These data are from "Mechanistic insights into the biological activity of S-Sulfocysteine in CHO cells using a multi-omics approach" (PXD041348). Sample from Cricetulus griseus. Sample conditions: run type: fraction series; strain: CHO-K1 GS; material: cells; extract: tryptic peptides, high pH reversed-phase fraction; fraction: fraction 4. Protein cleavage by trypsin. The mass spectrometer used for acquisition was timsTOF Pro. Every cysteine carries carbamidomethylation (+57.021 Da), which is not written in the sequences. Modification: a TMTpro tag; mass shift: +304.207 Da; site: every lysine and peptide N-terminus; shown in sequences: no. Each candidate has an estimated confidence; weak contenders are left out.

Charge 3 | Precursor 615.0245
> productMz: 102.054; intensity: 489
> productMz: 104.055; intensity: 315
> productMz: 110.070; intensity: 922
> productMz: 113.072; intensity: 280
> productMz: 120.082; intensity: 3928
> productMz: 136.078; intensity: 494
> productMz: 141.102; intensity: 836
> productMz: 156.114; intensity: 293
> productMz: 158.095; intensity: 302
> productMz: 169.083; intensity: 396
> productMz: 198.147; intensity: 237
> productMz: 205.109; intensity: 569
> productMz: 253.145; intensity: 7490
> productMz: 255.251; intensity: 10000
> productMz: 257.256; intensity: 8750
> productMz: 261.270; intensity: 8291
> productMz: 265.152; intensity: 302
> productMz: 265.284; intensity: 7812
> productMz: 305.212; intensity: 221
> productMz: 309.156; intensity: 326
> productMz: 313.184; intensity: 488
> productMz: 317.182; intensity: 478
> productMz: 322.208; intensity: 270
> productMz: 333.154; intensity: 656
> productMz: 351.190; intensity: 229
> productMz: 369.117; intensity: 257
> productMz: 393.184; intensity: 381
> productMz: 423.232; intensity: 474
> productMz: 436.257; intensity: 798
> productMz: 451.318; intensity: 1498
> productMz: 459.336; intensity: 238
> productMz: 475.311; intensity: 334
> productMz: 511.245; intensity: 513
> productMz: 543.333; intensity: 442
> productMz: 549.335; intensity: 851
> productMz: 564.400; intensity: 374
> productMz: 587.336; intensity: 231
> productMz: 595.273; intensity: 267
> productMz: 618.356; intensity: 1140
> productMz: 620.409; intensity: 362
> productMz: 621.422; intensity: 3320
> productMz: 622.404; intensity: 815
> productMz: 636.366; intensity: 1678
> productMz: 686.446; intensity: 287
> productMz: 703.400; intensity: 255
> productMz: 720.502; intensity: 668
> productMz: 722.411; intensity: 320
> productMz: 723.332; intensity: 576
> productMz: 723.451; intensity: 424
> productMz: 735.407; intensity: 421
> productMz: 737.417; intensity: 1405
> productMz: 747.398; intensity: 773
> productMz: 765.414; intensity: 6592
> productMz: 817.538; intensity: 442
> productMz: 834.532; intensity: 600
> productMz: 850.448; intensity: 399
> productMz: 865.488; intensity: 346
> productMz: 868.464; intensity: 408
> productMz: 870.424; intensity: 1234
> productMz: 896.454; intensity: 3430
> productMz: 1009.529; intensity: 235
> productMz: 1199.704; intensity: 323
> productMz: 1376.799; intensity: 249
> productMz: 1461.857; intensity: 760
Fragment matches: E immonium (102.054) | M immonium (104.055) | whole tag (305.212) | b1 (436.257) | y1 (451.318) | b2 (549.335) | y2 (564.400) | b3-H2O (618.356) | y3 (621.422) | b3 (636.366) | a4 (737.417) | b4-H2O (747.398) | b4 (765.414) | y5 (834.532) | b5 (896.454) | b6 (1009.529)
Candidates, best first:
1) MLSEMINVGLK (0.99)
Molecular formula: C69[13C]14H145N15[15N]4O22S2
Theoretical neutral mass: 1842.0604 Da
Error: -4.7 ppm
Matched intensity: 27%
Cleavages seen: 9 of 10
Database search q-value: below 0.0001
Observed mass: 1842.052 Da
Residues whose order the peaks leave open: N7-V8